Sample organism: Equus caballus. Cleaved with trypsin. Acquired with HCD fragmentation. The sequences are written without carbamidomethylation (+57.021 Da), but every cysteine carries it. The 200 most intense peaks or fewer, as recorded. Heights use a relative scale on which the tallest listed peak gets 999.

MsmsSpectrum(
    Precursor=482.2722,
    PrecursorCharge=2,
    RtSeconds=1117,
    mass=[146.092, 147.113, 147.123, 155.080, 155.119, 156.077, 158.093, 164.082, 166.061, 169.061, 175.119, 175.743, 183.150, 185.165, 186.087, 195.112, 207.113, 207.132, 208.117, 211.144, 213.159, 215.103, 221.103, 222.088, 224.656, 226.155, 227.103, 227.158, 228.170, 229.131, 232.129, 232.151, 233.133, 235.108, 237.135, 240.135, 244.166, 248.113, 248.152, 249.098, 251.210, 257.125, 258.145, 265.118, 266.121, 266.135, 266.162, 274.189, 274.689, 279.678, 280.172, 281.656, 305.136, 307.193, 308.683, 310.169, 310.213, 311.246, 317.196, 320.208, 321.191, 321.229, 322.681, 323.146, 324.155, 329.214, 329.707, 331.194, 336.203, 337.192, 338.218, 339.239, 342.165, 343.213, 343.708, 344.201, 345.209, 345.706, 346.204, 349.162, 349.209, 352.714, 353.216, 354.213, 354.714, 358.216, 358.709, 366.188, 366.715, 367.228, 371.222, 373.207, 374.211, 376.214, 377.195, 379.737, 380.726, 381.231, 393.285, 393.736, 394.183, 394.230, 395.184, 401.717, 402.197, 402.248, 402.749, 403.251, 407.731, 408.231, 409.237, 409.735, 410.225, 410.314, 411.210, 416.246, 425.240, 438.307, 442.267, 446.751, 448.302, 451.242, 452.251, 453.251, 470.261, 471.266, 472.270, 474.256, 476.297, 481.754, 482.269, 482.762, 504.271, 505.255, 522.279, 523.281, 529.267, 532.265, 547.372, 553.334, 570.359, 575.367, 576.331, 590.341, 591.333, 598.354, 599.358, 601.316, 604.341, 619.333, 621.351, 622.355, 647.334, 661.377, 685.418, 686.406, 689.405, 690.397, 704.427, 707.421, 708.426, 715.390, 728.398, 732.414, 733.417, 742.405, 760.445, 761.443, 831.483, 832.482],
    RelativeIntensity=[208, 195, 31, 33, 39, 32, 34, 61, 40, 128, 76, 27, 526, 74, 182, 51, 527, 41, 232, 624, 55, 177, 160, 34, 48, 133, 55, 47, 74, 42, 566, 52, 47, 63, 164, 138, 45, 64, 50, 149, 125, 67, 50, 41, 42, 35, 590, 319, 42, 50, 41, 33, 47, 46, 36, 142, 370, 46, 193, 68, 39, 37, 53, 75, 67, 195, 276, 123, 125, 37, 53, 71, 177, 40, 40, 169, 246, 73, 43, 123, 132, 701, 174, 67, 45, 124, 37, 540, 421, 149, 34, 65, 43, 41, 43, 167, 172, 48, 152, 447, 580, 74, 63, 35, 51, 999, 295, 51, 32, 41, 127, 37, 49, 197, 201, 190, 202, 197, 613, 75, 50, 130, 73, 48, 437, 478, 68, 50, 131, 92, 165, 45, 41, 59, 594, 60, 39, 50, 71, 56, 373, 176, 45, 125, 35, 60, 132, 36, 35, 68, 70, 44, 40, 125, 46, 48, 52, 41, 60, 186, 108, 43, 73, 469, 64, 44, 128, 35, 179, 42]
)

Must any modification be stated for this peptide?
Negative.

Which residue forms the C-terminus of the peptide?
The residue is asparagine (N).

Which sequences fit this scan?
AGQHKPLVN
P(correct): 99%
Other contenders: none close

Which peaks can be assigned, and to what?
* 442.267 = y4
* 522.279 = b5
* 394.183 = b4
* 232.129 = y2
* 366.188 = a4
* 732.414 = b7
* 366.715 = b7 2+
* 570.359 = y5
* 310.213 = int(PLV)
* 425.240 = y4-NH3
* 438.307 = int(KPLV)
* 416.246 = b8 2+
* 707.421 = y6
* 831.483 = b8
* 215.103 = y2-NH3
* 482.269 = precursor 2+
* 310.169 = b6 2+
* 476.297 = int(HKPL)
* 451.242 = int(GQHK)
* 708.426 = y6 13C
* 446.751 = y8 2+
* 323.146 = int(GQH)
* 339.239 = int(KPL)
* 619.333 = b6
* 257.125 = b3
* 354.213 = y6 2+
* 733.417 = b7 13C
* 395.184 = b4 13C
* 523.281 = b5 13C
* 505.255 = b5-NH3
* 553.334 = y5-NH3
* 233.133 = y2 13C
* 354.714 = y6 2+ 13C
* 715.390 = b7-NH3
* 229.131 = a3
* 832.482 = b8 13C
* 690.397 = y6-NH3
* 504.271 = b5-H2O
* 601.316 = b6-H2O
* 591.333 = a6
* 407.731 = b8-NH3 2+